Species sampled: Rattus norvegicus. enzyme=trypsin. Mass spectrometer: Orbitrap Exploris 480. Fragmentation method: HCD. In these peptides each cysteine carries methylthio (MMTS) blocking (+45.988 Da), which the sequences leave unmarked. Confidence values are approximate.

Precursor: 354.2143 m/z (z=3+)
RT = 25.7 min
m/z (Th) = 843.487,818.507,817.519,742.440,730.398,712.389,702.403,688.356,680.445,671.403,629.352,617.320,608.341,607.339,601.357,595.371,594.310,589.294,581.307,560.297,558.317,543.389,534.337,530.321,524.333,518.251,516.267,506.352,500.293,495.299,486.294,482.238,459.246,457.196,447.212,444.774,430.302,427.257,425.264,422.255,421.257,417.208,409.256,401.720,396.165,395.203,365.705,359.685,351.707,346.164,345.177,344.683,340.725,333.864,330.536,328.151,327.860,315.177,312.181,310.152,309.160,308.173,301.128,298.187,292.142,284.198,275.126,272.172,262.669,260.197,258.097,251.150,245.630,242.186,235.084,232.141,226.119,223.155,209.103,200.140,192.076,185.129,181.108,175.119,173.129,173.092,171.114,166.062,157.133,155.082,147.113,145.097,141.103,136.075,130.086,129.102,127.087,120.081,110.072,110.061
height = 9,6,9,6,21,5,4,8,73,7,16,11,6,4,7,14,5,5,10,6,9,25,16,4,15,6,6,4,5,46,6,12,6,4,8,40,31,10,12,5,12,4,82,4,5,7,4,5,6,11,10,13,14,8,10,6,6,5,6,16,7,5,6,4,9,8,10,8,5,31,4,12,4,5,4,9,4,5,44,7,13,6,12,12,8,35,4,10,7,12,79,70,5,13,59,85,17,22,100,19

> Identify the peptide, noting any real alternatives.
ATAHHLGLLK
Reliability: near certain

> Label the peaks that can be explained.
imm H: 110.072
y1-H2O: 129.102
y1-NH3: 130.086
a2: 145.097
y1: 147.113
b2-H2O: 155.082
int(LG): 171.114
b2: 173.092
int(AH-CO): 181.108
int(AH): 209.103
int(HL-CO): 223.155
b3-H2O: 226.119
y2-H2O: 242.186
int(HL): 251.150
y2: 260.197
int(HH): 275.126
int(LGL): 284.198
int(TAH-H2O): 292.142
int(HLG): 308.173
int(TAH): 310.152
y9+++: 330.536
y6++: 340.725
b7++: 344.683
int(AHH): 346.164
y7++: 409.256
int(HLGL): 421.257
y4: 430.302
y8++: 444.774
int(TAHH): 447.212
int(AHHL): 459.246
y9-H2O++: 486.294
y9++: 495.299
b5: 518.251
y5: 543.389
y6: 680.445
b7: 688.356